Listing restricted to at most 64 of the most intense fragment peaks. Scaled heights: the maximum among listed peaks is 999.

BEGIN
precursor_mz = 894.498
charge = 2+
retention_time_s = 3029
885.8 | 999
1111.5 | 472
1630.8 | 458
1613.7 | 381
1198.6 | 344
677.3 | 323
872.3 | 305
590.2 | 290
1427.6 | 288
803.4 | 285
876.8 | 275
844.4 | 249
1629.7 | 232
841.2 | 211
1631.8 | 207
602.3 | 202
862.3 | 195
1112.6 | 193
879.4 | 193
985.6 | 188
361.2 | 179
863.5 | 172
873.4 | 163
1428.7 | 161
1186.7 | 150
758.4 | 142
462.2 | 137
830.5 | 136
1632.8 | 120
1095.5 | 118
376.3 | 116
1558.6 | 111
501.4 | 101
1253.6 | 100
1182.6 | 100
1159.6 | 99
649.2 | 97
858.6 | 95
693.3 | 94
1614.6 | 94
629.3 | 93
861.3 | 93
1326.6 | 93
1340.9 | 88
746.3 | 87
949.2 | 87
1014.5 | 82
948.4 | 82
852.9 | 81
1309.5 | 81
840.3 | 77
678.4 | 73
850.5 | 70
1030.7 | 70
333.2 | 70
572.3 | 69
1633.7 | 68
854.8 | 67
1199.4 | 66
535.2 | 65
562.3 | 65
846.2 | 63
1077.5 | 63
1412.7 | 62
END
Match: [TMT6plex]-SLAQEQVGGSPEK[TMT6plex]
Estimated confidence: 99%
Chemical formula: C71[13C]8H132N18[15N]2O26
Share of listed intensity explained: 25%
Precursor neutral mass: 1786.981 Da
Cleavage: one end was not made by the enzyme
What each peak is: p-H2O^2 885.8, y6 803.4, y3 602.3, b7 985.6, b10 1186.7, b5 758.4, y1 376.3, b3 501.4, y9 1159.6, b4 629.3, y5 746.3, y8 1030.7, b12 1412.7

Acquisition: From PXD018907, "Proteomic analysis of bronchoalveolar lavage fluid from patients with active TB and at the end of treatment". In terms of species, the sample is from Homo sapiens. Recorded for this sample: material: bronchoalveolar lavage fluid supernatant; mixed groups: active TB pretreatment and end of treatment in one TMT set; extract: albumin and IgG depleted, C18 StageTip fractionated peptides; fraction: fraction 3. The digest was prepared with trypsin. Recorded with CID fragmentation (instrument: Orbitrap Fusion Lumos). Low-resolution MS/MS; allow 0.5 m/z on fragment masses.